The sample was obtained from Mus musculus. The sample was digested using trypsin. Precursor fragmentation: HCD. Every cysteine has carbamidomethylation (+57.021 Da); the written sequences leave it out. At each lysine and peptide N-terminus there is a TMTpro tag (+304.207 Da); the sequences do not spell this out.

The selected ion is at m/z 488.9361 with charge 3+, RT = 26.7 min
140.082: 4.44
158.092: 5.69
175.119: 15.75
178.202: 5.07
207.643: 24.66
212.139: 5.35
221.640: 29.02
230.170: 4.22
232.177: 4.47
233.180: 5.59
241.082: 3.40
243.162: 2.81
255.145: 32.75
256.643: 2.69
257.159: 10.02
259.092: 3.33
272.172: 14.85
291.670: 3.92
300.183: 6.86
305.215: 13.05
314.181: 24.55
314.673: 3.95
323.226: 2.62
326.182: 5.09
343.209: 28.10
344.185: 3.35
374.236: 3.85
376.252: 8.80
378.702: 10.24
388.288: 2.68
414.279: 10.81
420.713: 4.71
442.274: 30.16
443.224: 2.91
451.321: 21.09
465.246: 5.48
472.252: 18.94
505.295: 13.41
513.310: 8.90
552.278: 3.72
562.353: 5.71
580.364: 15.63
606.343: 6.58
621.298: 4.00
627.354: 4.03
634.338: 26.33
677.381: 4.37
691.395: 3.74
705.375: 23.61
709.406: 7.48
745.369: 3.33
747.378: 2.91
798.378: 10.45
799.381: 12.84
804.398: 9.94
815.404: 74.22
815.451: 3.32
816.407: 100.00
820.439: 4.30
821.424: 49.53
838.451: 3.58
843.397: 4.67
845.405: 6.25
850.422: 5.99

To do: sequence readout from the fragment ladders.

Given a precursor m/z of 488.9361 and a charge of 3+, the neutral mass equals 1463.786 Da.

Series: y; read from: C-terminus; start: water plus a proton (19.018):
y1 451.321: +432.303 = K(+304.21)
y2 580.364: +129.043 = E
y3 709.406: +129.042 = E
y4 838.451: +129.045 = E
Step from the last y ion to MH+: 626.34 = a gap that this step does not resolve

The b series is read from the N-terminus and starts from a proton (1.007):
b1 442.274: +441.267 = H with the terminal +304.21
b2 513.310: +71.036 = A
b3 627.354: +114.044 = N

For the matched peptide, HANEEEK, the calculated mass is 1463.787 Da.

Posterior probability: 0.99
Annotated peaks: 221.640 (b(1) 2+) | 257.159 (b(2) 2+) | 305.215 (whole tag) | 314.181 (b(3) 2+) | 378.702 (b(4) 2+) | 414.279 (a(1)) | 442.274 (b(1)) | 443.224 (b(5) 2+) | 451.321 (y(1)) | 513.310 (b(2)) | 562.353 (y(2)-H2O) | 580.364 (y(2)) | 627.354 (b(3)) | 691.395 (y(3)-H2O) | 709.406 (y(3)) | 820.439 (y(4)-H2O) | 821.424 (y(4)-NH3) | 838.451 (y(4))